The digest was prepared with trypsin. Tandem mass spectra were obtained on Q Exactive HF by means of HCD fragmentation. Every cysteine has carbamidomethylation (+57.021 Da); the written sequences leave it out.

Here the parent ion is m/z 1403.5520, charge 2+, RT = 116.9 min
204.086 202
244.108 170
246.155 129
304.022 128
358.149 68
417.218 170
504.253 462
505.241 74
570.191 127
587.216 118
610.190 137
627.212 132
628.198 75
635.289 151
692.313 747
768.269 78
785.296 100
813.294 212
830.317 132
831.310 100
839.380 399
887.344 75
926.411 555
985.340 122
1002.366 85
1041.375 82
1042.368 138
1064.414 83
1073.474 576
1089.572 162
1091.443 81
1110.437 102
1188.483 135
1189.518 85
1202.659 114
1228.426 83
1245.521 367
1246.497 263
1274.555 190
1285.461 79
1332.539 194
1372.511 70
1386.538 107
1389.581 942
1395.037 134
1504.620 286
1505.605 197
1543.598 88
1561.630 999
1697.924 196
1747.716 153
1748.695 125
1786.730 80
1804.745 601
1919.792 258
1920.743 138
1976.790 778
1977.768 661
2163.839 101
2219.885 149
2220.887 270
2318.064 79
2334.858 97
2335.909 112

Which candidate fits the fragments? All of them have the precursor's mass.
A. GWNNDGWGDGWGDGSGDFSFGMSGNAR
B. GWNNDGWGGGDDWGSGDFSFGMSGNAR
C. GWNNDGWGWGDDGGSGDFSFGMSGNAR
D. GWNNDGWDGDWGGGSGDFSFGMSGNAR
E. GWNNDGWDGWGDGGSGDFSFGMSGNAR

The peptide is GWNNDGWGDGWGDGSGDFSFGMSGNAR (A).

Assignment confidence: 99%
Ions assigned:
mz,ion
244.108,b2
246.155,y2
358.149,b3
417.218,y4
504.253,y5
570.191,b5-NH3
587.216,b5
627.212,b6-NH3
635.289,y6
692.313,y7
813.294,b7-NH3
830.317,b7
839.380,y8
887.344,b8
926.411,y9
985.340,b9-NH3
1002.366,b9
1041.375,b10-H2O
1042.368,b10-NH3
1073.474,y10
1110.437,y22^2
1228.426,b11-NH3
1245.521,y12
1285.461,b12-NH3
1332.539,y13
1389.581,y14
1395.037,parent-NH3^2
1504.620,y15
1543.598,y16-H2O
1561.630,y16
1747.716,y17
1786.730,y18-H2O
1804.745,y18
1919.792,y19
1976.790,y20
2219.885,y22
2220.887,y22 iso1